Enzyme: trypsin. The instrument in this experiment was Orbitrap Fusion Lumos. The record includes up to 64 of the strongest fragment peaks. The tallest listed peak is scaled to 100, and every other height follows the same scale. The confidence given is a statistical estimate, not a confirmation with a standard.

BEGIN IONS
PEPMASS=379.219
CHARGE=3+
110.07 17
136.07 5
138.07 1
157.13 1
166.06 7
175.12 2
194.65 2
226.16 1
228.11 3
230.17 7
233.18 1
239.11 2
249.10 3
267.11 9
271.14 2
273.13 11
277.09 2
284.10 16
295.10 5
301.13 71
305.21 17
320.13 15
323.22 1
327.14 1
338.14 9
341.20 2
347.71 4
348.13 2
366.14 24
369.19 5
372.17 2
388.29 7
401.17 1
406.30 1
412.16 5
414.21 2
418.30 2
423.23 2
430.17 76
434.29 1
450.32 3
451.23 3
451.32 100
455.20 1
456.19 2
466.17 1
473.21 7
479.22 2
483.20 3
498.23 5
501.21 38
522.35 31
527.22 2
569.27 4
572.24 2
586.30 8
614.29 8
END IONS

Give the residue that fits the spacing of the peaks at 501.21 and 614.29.
The residue mass of leucine or isoleucine (L/I) is 113.08, which matches the gap of 113.08.

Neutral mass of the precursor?
1134.635 Da, calculated as (m/z − 1.00728) × 3.

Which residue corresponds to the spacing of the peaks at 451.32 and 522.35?
With a residue mass of 71.04, alanine (A) matches the gap of 71.03.

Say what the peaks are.
- H immonium, 110.07
- Y immonium, 136.07
- y1^2+, 226.16
- internal-HE-CO, 239.11
- internal-HE-H2O, 249.10
- internal-HE, 267.11
- a2, 273.13
- b2, 301.13
- intact tag, 305.21
- internal-HEA-H2O, 320.13
- internal-HEA, 338.14
- b3-H2O, 412.16
- b3, 430.17
- y1-NH3, 434.29
- internal-HEAL, 451.23
- y1, 451.32
- a4, 473.21
- b4-H2O, 483.20
- b4, 501.21
- y2, 522.35
- a5, 586.30
- b5, 614.29

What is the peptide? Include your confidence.
YHEALAK(tmtpro) (confidence 95%)